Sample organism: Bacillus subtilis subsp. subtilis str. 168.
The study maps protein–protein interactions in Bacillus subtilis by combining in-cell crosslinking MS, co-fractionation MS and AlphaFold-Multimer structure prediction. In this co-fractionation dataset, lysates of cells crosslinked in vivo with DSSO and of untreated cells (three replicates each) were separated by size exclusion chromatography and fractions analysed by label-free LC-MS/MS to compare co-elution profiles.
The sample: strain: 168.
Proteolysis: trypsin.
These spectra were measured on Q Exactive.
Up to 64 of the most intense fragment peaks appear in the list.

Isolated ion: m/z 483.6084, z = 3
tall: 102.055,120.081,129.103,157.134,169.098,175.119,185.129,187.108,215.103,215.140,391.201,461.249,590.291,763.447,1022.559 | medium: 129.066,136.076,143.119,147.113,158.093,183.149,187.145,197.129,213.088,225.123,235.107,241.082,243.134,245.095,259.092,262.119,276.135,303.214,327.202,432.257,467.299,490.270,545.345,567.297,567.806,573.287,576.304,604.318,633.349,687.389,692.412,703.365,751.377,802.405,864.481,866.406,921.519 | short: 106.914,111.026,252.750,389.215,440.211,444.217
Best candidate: LALETGTAFIEKR [very strong]
Mods: none | Formula: C65H109N17O20 | Calculated mass: 1447.8035 Da | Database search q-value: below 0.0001 | Protein's organism: Bacillus subtilis
Peak labels:
175.119: y(1)
303.214: y(2)
432.257: y(3)
545.345: y(4)
692.412: y(5)
763.447: y(6)
864.481: y(7)
921.519: y(8)
1022.559: y(9)
576.304: y(10)++
185.129: b(2)
158.093: y(1)-NH3
567.297: y(10)-H2O++
157.134: a(2)
215.140: int. LE-CO
225.123: int. LE-H2O
243.134: int. LE
102.055: imm(E)
120.081: imm(F)